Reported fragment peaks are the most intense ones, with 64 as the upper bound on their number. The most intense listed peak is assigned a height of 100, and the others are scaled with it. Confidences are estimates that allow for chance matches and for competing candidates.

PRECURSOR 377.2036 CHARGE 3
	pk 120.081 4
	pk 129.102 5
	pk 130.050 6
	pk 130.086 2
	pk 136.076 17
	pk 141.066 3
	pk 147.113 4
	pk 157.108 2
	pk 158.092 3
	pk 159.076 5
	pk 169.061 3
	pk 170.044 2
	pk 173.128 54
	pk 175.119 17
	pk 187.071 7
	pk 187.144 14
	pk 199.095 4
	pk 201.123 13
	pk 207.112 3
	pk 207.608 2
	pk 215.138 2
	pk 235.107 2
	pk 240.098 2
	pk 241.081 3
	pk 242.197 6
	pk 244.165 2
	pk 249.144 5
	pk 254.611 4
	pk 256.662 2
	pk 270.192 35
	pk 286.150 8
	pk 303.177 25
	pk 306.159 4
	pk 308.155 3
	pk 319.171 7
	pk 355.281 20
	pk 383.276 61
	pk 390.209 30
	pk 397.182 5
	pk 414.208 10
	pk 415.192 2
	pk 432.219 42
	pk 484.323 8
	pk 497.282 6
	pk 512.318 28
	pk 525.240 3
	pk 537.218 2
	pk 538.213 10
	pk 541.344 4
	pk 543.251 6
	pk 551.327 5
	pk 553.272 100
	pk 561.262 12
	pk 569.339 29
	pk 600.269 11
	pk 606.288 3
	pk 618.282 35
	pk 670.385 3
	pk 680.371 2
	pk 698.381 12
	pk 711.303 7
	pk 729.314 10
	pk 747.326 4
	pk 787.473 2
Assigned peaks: 175.12 [y1 +R], 303.18 [y2 +Q], 432.22 [y3 +E], 561.26 [y4 +E], 618.28 [y5 +G], 747.33 [y6 +E], 270.19 [b2 +RL], 383.28 [b3 +L], 512.32 [b4 +E], 256.66 [b4²⁺], 569.34 [b5 +G], 698.38 [b6 +E], 157.11 [y1-H2O], 158.09 [y1-NH3], 286.15 [y2-NH3], 414.21 [y3-H2O], 415.19 [y3-NH3], 207.61 [y3-H2O²⁺], 543.25 [y4-H2O], 600.27 [y5-H2O], 729.31 [y6-H2O], 551.33 [b5-H2O], 680.37 [b6-H2O], 242.20 [a2], 355.28 [a3], 484.32 [a4], 541.34 [a5], 670.39 [a6], 159.08 [int(EG-CO)], 169.06 [int(EG-H2O)], 187.07 [int(EG)]
ID: RLLEGEEQR
ID confidence: high
Modified residues: none | Mass error: +0.2 ppm | Measured neutral mass: 1128.589 Da

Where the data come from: Material from Mus musculus was analysed. Short-term expanded CD4+ T cells were lysed in n-dodecyl-β-maltoside buffer. Affinity purification was on Strep-Tactin beads with D-biotin elution, then tryptic digestion. Analysis was on an Orbitrap Fusion Lumos using DDA HCD for the spectral library and SWATH-MS for quantification. Experimental condition: material: CD4+ effector T cells; extract: Strep-Tactin affinity purification of PD-1 complexes. Proteolysis was carried out with trypsin. These spectra were measured on Orbitrap Fusion Lumos. Fragments with a clear isotope pattern were recalculated as singly charged ions.